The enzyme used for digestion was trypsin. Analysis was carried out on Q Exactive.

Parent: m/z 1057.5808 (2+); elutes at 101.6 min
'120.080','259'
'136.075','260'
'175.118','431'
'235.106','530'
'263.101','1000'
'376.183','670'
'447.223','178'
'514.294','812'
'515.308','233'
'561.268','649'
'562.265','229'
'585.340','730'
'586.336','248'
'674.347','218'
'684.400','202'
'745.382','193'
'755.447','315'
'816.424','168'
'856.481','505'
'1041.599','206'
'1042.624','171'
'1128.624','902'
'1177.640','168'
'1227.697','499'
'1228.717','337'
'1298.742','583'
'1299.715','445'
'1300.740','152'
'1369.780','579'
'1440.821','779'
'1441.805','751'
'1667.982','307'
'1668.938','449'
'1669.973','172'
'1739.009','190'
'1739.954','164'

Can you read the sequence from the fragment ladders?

The precursor's neutral mass is 2113.147 Da, given m/z 1057.5808 and charge 2+.

y series read C-terminus first; origin at water plus a proton (19.018):
y1 175.118: +156.100 = R
y? 514.294: +339.176 = an open gap
y? 585.340: +71.046 = A
y? 684.400: +99.060 = V
y? 755.447: +71.047 = A
y? 856.481: +101.034 = T
y? 1041.599: +185.118 = K(+57.02)
y? 1128.624: +87.025 = S
y? 1227.697: +99.073 = V
y? 1298.742: +71.045 = A
y? 1369.780: +71.038 = A
y? 1440.821: +71.041 = A
What is left from the last y ion to MH+: 673.33 = an open gap

The b series is read from the N-terminus and starts from a proton (1.007):
b2 263.101: +262.094 = a gap that fits D + F, or M + M (order open)
b3 376.183: +113.082 = L/I
b4 447.223: +71.040 = A
b? 561.268: +114.045 = a mass that would fit N, or G + G
b? 674.347: +113.079 = L/I
b? 745.382: +71.035 = A
b? 816.424: +71.042 = A

What the steps support is [gap 262.094]LA[gap 114.045]LAAAVSK(cam)TAVA[gap 339.176]R; they leave the rest open. L is written for L/I.

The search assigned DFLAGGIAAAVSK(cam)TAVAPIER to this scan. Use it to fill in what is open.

Gap 262.094 -> DF (262.095)
Gap 114.045 -> GG (114.043)
Gap 339.176 -> PIE (339.179)
Calculated mass 2113.153 Da; observed 2113.147 Da.

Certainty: probable, 90%
Peak labels: 175.12 is y1, 514.29 is y4, 585.34 is y5, 684.40 is y6, 755.45 is y7, 856.48 is y8, 1041.60 is y9, 1128.62 is y10, 1227.70 is y11, 1298.74 is y12, 1369.78 is y13, 1440.82 is y14, 1739.01 is y18, 263.10 is b2, 376.18 is b3, 447.22 is b4, 561.27 is b6, 674.35 is b7, 745.38 is b8, 816.42 is b9, 235.11 is a2, 120.08 is imm F